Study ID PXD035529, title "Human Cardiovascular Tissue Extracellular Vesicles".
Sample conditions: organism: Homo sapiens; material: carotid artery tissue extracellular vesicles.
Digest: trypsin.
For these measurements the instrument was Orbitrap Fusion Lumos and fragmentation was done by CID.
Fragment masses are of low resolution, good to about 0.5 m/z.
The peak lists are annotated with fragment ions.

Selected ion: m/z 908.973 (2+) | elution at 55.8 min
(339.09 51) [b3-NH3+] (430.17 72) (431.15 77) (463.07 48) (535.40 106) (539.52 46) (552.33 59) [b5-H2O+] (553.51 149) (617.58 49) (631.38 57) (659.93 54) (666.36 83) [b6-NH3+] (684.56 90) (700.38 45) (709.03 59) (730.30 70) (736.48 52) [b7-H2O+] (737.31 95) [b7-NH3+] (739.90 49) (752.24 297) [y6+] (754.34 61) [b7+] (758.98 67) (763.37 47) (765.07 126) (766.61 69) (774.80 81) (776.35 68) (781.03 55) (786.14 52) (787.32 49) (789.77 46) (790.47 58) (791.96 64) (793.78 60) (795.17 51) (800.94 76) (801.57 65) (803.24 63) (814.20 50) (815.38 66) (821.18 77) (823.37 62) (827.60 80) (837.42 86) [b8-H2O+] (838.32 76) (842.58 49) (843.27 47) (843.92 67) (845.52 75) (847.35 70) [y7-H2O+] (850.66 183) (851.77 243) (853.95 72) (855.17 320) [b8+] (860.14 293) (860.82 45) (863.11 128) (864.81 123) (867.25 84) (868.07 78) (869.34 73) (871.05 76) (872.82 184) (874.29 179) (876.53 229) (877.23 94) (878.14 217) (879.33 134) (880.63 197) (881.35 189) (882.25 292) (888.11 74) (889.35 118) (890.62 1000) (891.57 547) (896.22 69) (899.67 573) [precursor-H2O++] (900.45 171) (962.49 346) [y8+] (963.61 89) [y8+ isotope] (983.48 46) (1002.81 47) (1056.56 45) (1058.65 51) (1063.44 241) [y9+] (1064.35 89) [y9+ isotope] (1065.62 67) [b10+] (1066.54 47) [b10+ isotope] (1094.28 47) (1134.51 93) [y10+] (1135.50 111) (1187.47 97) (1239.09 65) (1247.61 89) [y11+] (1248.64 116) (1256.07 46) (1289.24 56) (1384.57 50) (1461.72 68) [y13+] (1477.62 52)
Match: QQVTILATPLPEESM[Dioxidation]K (very low, 35%)